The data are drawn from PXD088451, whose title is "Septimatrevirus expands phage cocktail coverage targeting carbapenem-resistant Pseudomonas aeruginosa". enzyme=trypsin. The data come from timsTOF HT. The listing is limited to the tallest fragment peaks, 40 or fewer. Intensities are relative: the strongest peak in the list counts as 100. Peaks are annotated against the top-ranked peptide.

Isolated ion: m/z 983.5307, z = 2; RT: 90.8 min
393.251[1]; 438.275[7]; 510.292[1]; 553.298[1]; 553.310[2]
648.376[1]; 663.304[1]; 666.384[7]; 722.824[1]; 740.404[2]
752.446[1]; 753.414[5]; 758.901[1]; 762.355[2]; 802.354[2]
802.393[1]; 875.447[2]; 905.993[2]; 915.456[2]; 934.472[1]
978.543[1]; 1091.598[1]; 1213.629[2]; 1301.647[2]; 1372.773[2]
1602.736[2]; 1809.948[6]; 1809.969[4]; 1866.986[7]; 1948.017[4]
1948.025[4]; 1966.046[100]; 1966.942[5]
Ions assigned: 438.275 [b(5)+] | 510.292 [int(PALN(deam)L)] | 553.298 [b(6)+] | 648.376 [b(7)-H2O+] | 666.384 [b(7)+] | 753.414 [b(8)+] | 762.355 [y(6)+] | 875.447 [y(7)+] | 978.543 [b(10)+] | 1091.598 [b(11)+] | 1213.629 [y(10)+] | 1809.948 [y(16)+] | 1866.986 [y(17)+] | 1966.046 [prec+]
Top hit: VGPALN(deam)LSPQLINLMNDR, probability 98%
PTMs: deamidation on N6; Calculated monoisotopic mass: 1965.0353 Da; Precursor error: +5.8 ppm; Share of listed intensity explained: 79%; Precursor neutral mass: 1965.047 Da; Order not fixed by the main ion series: P3-L5, P9-Q10, N13-R18